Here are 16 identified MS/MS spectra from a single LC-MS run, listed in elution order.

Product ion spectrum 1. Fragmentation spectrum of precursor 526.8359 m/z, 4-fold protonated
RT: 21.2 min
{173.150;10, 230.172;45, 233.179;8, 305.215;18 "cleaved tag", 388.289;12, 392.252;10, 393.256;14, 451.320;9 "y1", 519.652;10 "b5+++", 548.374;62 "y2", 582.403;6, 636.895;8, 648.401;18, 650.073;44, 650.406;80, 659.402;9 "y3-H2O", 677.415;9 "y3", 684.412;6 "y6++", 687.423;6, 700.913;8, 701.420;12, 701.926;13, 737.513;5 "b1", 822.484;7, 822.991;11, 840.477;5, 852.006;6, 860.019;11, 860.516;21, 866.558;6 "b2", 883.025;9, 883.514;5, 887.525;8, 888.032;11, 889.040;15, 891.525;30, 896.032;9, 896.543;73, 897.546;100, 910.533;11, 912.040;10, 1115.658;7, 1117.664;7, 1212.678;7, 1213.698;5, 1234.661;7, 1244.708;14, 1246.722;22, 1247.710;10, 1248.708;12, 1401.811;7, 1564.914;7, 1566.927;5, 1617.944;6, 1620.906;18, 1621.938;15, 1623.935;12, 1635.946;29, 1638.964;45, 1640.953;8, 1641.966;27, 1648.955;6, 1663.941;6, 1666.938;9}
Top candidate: [TMTpro]-K[TMTpro]EEK[TMTpro]EPK[TMTpro]
Probability correct: 0.90

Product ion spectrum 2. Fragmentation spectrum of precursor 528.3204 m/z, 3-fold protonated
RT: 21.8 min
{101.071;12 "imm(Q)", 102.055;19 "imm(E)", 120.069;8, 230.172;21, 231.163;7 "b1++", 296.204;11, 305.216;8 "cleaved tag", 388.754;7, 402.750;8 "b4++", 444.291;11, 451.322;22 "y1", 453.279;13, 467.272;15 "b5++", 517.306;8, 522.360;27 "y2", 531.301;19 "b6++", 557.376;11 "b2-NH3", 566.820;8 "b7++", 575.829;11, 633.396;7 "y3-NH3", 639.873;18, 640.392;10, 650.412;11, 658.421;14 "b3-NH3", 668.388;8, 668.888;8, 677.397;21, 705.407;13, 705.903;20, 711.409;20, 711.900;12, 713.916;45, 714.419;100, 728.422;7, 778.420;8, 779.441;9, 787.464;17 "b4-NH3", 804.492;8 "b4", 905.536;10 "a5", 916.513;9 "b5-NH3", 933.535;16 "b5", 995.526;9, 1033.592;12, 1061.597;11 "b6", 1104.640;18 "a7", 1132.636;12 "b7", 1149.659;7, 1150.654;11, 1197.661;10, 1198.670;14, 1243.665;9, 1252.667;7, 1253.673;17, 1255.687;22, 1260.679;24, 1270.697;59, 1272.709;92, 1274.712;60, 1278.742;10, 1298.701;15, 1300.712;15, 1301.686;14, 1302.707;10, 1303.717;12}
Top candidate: [TMTpro]-RLTEEQAK[TMTpro]
Probability correct: 0.99

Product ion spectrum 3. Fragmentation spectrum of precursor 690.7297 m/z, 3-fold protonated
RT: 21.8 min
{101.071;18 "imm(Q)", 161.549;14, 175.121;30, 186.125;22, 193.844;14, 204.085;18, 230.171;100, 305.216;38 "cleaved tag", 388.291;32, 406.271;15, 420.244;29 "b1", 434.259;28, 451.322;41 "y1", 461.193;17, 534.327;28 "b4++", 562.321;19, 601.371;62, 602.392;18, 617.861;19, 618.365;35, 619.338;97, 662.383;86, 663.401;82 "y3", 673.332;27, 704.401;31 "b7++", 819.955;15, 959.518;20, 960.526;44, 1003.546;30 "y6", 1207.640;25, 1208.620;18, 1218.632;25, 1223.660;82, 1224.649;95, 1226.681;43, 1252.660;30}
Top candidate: [TMTpro]-DSQK[TMTpro]PQDPDK[TMTpro]
Probability correct: 0.90

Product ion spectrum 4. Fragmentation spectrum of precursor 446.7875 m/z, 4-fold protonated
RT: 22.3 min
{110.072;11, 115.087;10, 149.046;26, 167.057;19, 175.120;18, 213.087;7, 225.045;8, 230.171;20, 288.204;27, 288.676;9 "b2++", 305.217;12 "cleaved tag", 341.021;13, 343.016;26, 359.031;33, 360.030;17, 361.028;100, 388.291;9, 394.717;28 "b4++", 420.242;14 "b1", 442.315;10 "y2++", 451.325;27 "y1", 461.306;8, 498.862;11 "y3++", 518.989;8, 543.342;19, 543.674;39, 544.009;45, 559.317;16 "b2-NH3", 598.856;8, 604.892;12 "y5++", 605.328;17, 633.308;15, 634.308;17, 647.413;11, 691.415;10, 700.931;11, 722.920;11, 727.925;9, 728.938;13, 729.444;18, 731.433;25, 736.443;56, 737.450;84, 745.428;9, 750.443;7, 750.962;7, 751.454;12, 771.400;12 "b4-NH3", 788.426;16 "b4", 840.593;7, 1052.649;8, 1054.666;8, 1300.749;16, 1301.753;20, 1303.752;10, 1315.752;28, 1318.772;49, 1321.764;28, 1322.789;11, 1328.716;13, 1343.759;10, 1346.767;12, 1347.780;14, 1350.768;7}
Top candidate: [TMTpro]-DRPDIK[TMTpro]K[TMTpro]
Probability correct: 0.90

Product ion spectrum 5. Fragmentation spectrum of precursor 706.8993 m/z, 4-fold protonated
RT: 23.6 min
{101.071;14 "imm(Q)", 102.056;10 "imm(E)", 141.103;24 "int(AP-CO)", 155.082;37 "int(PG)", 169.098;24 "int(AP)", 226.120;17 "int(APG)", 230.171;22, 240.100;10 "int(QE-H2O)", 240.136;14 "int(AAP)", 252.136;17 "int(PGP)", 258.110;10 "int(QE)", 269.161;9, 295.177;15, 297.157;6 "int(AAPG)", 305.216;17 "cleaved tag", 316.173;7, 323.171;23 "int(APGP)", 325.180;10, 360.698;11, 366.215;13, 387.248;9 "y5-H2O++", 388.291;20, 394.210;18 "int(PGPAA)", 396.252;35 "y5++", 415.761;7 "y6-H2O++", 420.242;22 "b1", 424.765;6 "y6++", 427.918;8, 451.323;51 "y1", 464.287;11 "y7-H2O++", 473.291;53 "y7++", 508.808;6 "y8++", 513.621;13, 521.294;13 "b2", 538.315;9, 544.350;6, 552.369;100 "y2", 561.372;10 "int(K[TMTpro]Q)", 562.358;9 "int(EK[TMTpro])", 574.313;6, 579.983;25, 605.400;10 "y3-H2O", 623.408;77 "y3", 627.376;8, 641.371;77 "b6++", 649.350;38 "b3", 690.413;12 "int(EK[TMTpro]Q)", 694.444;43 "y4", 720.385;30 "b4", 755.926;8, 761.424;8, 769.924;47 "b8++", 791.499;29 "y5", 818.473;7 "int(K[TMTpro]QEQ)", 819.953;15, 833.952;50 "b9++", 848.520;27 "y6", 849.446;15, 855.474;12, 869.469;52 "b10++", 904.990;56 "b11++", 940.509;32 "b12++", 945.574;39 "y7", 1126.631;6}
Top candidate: [TMTpro]-DTQAEK[TMTpro]QEQAAAPGPAATK[TMTpro]
Probability correct: 0.99

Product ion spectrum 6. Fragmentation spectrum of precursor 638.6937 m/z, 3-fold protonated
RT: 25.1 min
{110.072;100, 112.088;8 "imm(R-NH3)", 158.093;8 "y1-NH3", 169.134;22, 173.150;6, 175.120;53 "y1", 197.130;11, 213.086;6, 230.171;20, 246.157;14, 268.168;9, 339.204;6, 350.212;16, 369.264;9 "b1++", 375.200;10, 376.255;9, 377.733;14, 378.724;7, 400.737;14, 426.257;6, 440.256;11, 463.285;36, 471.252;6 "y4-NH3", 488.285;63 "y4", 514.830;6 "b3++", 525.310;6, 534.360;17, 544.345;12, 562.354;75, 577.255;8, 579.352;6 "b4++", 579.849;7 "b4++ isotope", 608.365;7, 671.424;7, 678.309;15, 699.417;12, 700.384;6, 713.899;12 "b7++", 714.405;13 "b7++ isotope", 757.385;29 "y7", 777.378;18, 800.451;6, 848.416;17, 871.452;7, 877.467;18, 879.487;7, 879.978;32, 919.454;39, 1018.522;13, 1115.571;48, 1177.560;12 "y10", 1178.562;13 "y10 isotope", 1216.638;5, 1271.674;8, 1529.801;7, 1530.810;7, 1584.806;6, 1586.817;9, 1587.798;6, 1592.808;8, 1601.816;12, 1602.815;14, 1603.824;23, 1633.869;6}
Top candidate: [TMTpro]-K[TMTpro]YQEGPDAIER
Probability correct: 0.99

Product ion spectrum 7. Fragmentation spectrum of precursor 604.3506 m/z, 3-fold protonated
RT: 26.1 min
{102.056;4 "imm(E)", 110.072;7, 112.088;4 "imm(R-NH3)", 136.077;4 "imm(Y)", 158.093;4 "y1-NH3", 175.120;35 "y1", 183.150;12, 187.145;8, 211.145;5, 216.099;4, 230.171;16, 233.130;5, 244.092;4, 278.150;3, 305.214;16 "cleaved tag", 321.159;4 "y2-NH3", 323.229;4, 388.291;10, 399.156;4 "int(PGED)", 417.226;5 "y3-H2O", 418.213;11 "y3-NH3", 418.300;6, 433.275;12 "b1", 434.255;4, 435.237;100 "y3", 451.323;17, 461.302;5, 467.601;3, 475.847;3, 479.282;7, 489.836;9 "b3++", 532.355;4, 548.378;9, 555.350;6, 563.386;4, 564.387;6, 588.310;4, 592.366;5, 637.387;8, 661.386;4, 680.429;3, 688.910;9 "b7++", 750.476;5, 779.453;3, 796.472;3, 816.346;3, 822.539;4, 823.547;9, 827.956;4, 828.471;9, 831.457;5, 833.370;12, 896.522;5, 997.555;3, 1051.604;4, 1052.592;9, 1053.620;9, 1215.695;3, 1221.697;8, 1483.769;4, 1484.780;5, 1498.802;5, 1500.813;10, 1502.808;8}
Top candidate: [TMTpro]-QLK[TMTpro]PGEDPYR
Probability correct: 0.90

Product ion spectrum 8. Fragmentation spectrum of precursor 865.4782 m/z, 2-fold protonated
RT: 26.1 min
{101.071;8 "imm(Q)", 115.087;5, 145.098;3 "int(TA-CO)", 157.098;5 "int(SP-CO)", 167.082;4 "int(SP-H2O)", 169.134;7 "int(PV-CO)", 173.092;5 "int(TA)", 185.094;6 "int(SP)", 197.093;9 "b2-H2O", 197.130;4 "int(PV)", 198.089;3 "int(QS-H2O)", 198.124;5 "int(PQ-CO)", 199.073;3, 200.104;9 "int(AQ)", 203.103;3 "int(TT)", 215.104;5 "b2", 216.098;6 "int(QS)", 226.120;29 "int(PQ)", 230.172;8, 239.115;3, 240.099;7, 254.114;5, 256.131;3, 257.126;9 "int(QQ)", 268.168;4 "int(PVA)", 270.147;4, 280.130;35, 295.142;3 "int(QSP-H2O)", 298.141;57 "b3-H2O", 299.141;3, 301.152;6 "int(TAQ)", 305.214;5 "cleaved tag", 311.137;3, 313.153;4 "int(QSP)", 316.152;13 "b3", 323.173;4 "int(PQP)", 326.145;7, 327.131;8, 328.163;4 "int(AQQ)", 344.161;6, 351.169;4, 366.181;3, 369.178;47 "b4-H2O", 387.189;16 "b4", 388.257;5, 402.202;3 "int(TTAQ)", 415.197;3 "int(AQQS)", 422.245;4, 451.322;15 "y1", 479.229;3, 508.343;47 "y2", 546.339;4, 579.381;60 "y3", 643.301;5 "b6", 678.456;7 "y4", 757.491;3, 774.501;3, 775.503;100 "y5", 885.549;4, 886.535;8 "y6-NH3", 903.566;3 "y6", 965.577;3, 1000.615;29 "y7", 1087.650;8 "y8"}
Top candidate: [Acetyl]-ATTAQQSPQPVAGK[TMTpro]
Probability correct: 0.99

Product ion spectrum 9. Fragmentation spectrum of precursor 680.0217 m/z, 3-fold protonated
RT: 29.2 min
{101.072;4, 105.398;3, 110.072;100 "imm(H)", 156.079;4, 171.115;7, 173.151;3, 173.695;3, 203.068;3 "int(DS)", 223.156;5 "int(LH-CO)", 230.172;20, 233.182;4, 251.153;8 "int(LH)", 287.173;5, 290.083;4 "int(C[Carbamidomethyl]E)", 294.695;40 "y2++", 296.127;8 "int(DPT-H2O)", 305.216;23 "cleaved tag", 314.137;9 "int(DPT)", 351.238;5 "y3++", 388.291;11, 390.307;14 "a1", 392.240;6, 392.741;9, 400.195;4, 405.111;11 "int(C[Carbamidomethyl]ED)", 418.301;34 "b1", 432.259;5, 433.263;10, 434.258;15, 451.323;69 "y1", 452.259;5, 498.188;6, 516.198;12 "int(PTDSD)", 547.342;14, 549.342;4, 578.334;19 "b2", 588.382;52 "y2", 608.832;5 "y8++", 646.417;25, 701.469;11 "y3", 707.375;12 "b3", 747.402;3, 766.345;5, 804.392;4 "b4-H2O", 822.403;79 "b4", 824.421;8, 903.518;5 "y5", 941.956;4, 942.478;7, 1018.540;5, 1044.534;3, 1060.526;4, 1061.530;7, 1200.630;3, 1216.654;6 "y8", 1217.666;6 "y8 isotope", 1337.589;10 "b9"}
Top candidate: [TMTpro]-IC[Carbamidomethyl]EDPTDSDLHK[TMTpro]
Probability correct: 0.99

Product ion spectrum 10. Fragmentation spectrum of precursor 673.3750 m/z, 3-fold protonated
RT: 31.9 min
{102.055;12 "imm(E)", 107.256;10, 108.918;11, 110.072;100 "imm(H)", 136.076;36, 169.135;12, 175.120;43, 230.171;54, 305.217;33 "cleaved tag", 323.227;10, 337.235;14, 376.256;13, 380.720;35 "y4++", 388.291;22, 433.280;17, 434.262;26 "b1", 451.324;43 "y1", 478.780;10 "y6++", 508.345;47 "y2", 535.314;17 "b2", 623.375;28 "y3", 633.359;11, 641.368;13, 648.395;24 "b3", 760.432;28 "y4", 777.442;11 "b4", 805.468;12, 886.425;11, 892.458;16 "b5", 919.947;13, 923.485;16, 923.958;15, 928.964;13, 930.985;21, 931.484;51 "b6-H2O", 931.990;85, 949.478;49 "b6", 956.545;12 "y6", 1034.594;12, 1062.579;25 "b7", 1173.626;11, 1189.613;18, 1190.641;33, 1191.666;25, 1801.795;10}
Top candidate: [TMTpro]-ETLEDGLPVHDGK[TMTpro]
Probability correct: 0.99

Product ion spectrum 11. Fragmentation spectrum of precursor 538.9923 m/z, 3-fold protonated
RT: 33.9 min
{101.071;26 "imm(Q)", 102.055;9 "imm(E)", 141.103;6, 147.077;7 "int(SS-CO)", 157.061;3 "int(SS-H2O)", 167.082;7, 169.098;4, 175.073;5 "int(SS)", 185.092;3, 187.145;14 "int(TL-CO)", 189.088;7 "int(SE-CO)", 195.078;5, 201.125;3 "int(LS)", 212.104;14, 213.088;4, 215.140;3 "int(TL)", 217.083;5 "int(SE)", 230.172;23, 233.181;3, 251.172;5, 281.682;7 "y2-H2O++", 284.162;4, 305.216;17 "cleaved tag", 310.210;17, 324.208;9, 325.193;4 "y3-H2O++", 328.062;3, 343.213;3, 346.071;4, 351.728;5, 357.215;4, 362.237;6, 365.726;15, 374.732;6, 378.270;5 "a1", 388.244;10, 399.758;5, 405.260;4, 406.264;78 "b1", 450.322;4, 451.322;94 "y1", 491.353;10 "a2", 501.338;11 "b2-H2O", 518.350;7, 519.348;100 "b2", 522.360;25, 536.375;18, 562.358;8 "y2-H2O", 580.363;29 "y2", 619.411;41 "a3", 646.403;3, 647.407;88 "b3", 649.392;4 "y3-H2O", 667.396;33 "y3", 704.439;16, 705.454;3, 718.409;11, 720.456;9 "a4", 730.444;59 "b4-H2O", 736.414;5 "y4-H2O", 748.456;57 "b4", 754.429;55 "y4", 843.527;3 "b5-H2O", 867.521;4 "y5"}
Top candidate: [TMTpro]-TLQTLSSEK[TMTpro]
Probability correct: 0.99

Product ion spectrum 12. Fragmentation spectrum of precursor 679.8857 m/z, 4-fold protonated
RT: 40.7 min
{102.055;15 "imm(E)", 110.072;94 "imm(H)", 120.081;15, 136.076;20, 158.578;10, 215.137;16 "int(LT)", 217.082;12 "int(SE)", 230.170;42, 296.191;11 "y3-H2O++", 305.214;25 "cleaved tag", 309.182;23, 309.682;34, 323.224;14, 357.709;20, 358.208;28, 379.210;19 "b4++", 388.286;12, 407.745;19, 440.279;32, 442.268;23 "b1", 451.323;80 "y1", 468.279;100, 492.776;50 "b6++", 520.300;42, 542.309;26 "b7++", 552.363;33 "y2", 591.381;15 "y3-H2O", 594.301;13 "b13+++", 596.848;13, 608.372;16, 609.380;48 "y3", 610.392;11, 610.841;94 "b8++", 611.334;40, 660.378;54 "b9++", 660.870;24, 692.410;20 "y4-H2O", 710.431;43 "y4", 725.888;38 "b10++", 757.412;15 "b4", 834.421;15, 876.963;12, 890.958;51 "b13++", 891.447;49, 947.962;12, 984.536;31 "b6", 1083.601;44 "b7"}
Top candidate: [TMTpro]-HSVEVQVHVMSENILTGTK[TMTpro]
Probability correct: 0.90

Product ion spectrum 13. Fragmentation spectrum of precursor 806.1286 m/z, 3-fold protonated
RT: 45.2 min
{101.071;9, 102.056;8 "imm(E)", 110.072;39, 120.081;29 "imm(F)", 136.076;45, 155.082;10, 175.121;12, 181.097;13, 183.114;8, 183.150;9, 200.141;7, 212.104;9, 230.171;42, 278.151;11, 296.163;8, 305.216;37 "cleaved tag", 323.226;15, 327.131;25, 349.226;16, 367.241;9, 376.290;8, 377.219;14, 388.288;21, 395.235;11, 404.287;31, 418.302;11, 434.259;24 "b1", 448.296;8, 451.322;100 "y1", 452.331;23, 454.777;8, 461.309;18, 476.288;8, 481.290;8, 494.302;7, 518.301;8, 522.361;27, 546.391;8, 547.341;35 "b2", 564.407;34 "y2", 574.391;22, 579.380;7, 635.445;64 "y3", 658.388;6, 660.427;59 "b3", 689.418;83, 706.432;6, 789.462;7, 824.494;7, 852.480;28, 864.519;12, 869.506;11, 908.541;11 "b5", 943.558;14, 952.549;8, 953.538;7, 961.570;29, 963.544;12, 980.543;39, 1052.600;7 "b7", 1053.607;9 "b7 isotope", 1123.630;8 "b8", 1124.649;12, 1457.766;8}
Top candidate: [TMTpro]-EIIFTSGATESNNIAIK[TMTpro]
Probability correct: 0.99

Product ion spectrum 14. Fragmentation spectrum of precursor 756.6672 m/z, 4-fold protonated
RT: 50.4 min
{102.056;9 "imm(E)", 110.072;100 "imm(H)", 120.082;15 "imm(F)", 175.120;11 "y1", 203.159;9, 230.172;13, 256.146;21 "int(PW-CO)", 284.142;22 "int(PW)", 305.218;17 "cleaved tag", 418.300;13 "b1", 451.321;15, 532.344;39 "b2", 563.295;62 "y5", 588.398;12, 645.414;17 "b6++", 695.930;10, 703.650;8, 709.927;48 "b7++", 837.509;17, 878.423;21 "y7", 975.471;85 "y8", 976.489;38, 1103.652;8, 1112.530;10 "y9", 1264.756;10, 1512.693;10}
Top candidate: [TMTpro]-LNPLK[TMTpro]DEPWPLHPWEPGSFR
Probability correct: 0.90

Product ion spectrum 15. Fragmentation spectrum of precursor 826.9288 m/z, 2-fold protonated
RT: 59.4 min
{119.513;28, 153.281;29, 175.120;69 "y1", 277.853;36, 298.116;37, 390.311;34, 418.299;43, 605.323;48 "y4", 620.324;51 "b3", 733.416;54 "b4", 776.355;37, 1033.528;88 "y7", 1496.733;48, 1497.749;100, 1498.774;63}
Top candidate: [TMTpro]-EADIWEMLWR
Probability correct: 0.90

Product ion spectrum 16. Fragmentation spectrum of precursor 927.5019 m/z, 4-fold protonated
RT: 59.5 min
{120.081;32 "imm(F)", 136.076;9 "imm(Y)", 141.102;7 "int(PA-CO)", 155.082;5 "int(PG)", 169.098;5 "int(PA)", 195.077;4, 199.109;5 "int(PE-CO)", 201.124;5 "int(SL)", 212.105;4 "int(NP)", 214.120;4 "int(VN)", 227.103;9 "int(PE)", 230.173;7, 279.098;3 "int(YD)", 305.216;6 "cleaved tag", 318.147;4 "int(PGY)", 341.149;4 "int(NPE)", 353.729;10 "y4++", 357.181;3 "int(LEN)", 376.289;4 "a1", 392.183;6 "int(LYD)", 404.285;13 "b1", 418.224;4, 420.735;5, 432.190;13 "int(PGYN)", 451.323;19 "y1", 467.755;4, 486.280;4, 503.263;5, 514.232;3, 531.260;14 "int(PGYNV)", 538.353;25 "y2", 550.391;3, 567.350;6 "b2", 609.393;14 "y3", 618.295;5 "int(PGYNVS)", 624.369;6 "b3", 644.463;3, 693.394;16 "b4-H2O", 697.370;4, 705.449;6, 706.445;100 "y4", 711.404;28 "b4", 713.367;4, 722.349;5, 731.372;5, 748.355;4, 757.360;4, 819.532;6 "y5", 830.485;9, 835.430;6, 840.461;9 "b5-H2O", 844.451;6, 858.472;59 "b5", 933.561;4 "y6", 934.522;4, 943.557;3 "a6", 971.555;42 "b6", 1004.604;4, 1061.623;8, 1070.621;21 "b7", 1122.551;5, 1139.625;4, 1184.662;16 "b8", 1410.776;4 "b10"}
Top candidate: [TMTpro]-VYGSFLVNPEPGYNVSLLYDLENLPASK[TMTpro]
Probability correct: 0.99

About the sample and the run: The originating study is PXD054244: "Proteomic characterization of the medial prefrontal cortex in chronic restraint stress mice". Sampled organism(s): Mus musculus. Peptides were produced with trypsin as the protease. MS/MS acquired on Orbitrap Fusion Lumos.